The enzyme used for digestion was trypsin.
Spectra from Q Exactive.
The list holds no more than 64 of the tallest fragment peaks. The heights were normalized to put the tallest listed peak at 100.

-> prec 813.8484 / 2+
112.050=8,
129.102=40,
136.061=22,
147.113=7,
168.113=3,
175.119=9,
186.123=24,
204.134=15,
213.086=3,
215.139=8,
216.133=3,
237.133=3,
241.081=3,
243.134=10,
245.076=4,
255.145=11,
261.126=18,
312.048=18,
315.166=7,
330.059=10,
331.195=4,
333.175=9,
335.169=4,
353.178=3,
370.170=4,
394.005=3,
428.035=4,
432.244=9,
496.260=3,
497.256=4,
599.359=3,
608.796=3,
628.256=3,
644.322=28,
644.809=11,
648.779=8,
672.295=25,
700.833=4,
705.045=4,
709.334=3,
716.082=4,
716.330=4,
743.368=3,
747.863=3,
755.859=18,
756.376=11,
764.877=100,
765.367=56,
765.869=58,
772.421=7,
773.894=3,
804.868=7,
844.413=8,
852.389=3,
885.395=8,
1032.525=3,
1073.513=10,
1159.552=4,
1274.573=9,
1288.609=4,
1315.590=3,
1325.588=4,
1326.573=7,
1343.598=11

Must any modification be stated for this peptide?
Yes, it bears phosphorylation on S3.

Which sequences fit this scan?
GKS[+79.9663]DEEEKPDVEGK (very high)

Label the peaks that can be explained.
147.113 -> y1 +K, 204.134 -> y2 +G, 333.175 -> y3 +E, 432.244 -> y4 +V, 644.322 -> y6 +PD, 772.421 -> y7 +K, 1159.552 -> y10 +EEE, 1274.573 -> y11 +D, 186.123 -> b2 +GK, 129.102 -> y1-H2O, 315.166 -> y3-H2O, 1343.598 -> y12-H3PO4, 672.295 -> y12-H3PO4++, 168.113 -> b2-H2O, 255.145 -> b3-H3PO4, 370.170 -> b4-H3PO4, 628.256 -> b6-H3PO4, 885.395 -> b8-H3PO4, 1325.588 -> b12-H3PO4

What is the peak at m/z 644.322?
m/z 644.322: y6, the last 6 residues (PDVEGK), charge 1+.

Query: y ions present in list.
y1, y2, y3, y4, y6, y7, y10 and y11.